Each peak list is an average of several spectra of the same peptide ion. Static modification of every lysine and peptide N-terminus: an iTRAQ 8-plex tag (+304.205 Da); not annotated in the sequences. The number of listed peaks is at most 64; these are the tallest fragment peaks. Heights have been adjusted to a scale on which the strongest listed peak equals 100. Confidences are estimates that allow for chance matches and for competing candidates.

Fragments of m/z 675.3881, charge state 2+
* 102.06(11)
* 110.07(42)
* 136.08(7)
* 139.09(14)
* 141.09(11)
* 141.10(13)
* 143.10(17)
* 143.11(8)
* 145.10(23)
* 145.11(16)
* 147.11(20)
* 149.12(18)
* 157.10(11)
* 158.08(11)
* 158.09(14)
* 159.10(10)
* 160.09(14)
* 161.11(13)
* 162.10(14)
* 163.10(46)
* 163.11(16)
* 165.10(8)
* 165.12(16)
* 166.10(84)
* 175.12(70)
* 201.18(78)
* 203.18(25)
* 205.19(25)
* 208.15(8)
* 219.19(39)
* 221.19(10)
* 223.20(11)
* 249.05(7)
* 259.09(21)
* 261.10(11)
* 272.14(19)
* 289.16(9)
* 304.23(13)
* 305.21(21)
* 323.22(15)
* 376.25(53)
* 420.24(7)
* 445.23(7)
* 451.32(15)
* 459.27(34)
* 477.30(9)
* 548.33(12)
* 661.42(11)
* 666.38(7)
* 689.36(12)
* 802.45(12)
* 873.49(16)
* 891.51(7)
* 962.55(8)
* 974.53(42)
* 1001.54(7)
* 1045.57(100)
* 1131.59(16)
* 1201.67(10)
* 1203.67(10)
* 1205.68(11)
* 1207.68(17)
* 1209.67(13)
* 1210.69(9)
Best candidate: ATALTEAVNR (very strong, 99%)
Molecular formula: C50[13C]7H100N17[15N]O19
Theoretical neutral mass: 1348.7617 Da
Intensity explained: 29%
Bonds covered: 8 of 9
Protein match: Putative membrane protein IgaA homolog (yrfF, P45800)
Position in protein: 447-456
Labelled peaks:
175.12: y1
376.25: b1
974.53: y9
459.27: y4
305.21: intact tag
272.14: y2-NH3
873.49: y8
158.09: y1-NH3
548.33: b3
802.45: y7
689.36: y6
102.06: Imm-E
661.42: b4
477.30: b2
289.16: y2
962.55: b7
666.38: parent-H2O++
891.51: b6

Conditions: The sample was obtained from Escherichia coli. The fragmentation method was HCD.